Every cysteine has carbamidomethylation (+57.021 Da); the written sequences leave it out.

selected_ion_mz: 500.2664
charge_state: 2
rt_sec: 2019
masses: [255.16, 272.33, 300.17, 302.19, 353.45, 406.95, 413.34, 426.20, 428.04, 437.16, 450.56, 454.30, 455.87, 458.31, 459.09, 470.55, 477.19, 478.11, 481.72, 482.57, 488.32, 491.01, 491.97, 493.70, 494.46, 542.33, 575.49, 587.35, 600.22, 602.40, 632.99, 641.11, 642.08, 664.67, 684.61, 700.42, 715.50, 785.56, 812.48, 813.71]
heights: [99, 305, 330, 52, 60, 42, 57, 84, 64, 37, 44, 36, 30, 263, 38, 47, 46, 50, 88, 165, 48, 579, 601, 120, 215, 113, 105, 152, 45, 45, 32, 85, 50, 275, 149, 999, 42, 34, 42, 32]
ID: WILEPADR
Conf.: 0.95
Modified residues: none
Theoretical neutral mass: 998.5185 Da
Precursor error: -0.3 ppm
Intensity explained: 49%
Cleavages seen: 3 of 7
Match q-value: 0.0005
Measured neutral mass: 998.518 Da
Residues whose order the peaks leave open: W1-I2, P5-R8
Assignments: 458.31 (y4) | 587.35 (y5) | 700.42 (y6) | 300.17 (b2) | 413.34 (b3) | 542.33 (b4) | 272.33 (a2) | 491.01 (parent-H2O 2+)

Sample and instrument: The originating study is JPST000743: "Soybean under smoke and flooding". Experimental condition: organism: Glycine max. The proteins had been digested by trypsin. Analysis was carried out on LTQ Orbitrap. Fragment tolerance: 0.5 m/z.